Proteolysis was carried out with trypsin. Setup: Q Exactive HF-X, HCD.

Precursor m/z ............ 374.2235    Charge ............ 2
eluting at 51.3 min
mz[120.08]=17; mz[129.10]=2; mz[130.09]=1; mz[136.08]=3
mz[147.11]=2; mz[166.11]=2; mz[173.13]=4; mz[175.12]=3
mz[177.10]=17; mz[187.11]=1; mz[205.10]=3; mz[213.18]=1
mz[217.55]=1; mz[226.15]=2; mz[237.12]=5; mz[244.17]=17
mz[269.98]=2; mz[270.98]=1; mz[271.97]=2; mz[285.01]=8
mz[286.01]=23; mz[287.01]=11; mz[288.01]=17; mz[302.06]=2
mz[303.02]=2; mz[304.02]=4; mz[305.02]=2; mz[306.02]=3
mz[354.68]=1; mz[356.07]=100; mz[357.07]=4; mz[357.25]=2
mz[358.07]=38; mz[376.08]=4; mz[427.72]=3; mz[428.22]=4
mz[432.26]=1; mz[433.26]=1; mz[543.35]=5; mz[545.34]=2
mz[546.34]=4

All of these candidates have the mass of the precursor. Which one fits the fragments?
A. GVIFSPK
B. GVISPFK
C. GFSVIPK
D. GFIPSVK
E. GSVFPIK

The answer is C. The counts of b and y ions that match are 2 for A, 1 for B, 5 for C, 3 for D and 2 for E.

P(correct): 95%
Annotated peaks:
mz,ion
120.08,immonium F
129.10,y1-H2O
130.09,y1-NH3
147.11,y1
177.10,a2
205.10,b2
226.15,y2-H2O
244.17,y2
357.25,y3
543.35,y5